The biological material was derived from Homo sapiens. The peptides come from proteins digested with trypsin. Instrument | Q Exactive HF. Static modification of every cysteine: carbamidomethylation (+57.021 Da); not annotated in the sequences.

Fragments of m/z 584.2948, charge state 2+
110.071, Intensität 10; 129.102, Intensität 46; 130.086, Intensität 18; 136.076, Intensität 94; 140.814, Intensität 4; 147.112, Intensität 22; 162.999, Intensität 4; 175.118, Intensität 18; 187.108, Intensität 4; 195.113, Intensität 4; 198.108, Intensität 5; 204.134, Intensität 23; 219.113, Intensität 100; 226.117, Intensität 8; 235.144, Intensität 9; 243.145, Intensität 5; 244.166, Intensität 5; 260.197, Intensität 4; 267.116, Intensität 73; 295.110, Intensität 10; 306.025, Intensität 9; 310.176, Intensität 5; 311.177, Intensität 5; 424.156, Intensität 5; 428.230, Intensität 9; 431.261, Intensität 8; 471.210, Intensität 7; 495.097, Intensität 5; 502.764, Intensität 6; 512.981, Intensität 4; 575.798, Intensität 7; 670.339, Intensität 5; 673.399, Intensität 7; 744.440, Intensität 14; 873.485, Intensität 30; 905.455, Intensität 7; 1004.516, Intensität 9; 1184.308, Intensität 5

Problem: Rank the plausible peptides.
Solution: YMEANKNIGK (confidence 99%)

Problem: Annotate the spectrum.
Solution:
y1-H2O: 129.102
y1-NH3: 130.086
immonium Y: 136.076
y1: 147.112
y2-NH3: 187.108
y2: 204.134
internal NK: 243.145
a2: 267.116
b2: 295.110
b3: 424.156
y8-H2O^2: 428.230
y4: 431.261
y9^2: 502.764
y6: 673.399
y7: 744.440
y8: 873.485
y9: 1004.516

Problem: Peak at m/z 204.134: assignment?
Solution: What appears at m/z 204.134 is y2, namely the last 2 residues (GK), charge 1+.

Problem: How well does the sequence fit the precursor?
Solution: -0.3 ppm, based on a calculated m/z of 584.2950.

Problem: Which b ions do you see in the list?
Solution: b2 and b3.

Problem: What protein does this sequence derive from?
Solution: Quinone oxidoreductase PIG3 (TP53I3, Q53FA7), residues 316 to 325.